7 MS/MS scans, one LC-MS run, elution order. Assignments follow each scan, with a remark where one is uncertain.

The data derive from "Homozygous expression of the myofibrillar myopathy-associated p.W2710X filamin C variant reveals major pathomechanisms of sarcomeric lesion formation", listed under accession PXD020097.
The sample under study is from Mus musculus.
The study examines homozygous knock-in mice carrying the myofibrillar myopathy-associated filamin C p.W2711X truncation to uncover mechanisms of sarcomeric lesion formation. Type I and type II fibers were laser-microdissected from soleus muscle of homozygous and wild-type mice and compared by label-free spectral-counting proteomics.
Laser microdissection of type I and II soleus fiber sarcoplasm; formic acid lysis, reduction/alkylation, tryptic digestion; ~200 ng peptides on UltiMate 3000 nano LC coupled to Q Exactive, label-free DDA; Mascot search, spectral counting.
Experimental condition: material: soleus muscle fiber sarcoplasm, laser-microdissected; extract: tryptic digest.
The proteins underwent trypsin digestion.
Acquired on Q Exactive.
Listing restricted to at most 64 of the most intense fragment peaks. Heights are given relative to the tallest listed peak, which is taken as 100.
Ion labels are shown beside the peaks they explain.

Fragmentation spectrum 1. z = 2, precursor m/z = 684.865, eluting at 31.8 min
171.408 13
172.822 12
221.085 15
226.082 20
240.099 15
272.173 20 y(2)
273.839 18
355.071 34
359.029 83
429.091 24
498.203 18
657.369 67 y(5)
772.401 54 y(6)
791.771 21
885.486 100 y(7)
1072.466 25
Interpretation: INQQLDTK[Formyl]QPR, probability 0.35
Observed mass: 1367.715 Da

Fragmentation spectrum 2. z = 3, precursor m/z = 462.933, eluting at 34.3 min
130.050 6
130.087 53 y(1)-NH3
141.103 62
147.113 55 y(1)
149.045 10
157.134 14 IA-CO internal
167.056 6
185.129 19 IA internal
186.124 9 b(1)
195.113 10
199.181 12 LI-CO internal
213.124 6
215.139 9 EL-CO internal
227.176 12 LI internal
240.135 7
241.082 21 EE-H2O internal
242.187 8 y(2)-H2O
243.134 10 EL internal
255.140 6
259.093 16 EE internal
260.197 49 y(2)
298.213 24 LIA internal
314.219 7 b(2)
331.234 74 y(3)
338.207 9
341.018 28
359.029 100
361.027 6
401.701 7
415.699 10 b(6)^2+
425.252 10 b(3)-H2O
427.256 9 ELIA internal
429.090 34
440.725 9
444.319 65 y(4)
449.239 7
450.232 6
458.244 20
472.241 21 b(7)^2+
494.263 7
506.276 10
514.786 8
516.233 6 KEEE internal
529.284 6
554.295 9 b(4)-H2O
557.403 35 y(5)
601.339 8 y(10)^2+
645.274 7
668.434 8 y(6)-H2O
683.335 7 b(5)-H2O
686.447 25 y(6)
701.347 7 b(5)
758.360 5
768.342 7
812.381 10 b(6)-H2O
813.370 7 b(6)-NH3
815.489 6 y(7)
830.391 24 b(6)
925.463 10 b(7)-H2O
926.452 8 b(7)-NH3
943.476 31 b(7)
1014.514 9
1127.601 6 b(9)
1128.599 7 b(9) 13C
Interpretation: [Carbamidomethyl]-KKEEEELIALK, probability 0.85
Bonds covered: 9 of 10
Observed mass: 1385.777 Da

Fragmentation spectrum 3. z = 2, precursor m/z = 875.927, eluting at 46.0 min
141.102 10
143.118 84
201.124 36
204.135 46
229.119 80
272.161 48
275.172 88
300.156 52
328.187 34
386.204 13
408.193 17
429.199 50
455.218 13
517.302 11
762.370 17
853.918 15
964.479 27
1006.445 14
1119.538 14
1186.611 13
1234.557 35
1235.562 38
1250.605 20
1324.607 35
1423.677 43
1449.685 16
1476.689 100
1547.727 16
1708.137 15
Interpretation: unassigned
Observed mass: 1749.839 Da

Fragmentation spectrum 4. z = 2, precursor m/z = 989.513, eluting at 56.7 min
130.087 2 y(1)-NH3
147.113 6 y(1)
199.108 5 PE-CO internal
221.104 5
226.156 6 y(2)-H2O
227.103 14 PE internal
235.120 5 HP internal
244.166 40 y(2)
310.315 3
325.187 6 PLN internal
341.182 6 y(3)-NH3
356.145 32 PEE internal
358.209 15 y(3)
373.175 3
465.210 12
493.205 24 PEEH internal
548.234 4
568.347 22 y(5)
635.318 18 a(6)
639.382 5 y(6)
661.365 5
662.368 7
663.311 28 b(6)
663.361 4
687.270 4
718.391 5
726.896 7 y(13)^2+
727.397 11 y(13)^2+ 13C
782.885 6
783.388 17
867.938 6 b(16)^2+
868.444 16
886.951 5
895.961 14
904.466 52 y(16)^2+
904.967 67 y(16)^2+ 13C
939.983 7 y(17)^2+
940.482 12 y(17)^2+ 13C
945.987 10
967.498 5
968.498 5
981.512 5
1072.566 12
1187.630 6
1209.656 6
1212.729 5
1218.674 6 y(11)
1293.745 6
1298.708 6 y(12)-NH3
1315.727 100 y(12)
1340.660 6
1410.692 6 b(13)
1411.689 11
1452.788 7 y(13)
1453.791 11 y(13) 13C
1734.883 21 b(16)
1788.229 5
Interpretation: VAPEEHPVLLTEAPLNPK and an aluminium ion in place of three protons (+23.958 Da), position not fixed by the fragments, probability 0.90
Observed mass: 1977.011 Da

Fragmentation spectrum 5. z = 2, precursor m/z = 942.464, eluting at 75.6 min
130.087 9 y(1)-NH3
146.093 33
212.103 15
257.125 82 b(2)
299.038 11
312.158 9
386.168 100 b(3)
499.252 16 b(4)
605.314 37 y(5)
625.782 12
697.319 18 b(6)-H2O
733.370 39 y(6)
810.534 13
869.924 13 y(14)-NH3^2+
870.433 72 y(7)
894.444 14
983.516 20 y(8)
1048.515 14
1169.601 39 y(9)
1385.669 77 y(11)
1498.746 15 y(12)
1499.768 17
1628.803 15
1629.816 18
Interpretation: [Carbamidomethyl]-AQELSEWIHQLESEK, probability 0.75
Observed mass: 1882.913 Da

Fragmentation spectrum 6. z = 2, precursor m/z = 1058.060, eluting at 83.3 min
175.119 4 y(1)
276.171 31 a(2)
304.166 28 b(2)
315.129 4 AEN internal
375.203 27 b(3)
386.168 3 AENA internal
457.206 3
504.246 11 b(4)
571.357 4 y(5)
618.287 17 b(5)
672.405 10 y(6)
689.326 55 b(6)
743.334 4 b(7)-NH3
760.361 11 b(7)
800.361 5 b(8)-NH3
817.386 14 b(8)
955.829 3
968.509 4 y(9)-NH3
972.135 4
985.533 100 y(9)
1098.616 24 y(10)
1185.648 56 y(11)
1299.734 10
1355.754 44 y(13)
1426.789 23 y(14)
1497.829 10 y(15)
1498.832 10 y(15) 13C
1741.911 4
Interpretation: [Carbamidomethyl]-VFAENAAGLSLPSETSPLVR, probability 0.75
Observed mass: 2114.105 Da

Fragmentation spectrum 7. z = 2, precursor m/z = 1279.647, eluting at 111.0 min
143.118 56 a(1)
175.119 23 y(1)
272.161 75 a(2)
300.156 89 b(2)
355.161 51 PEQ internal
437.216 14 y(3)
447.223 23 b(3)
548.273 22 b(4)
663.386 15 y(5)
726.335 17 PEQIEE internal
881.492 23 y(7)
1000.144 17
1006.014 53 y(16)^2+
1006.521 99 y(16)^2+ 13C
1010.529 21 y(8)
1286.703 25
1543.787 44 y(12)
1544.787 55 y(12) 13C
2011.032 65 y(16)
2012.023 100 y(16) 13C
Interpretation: [Carbamidomethyl]-IEFTPEQIEEFKEAFLLFDR, probability 0.35
Observed mass: 2557.279 Da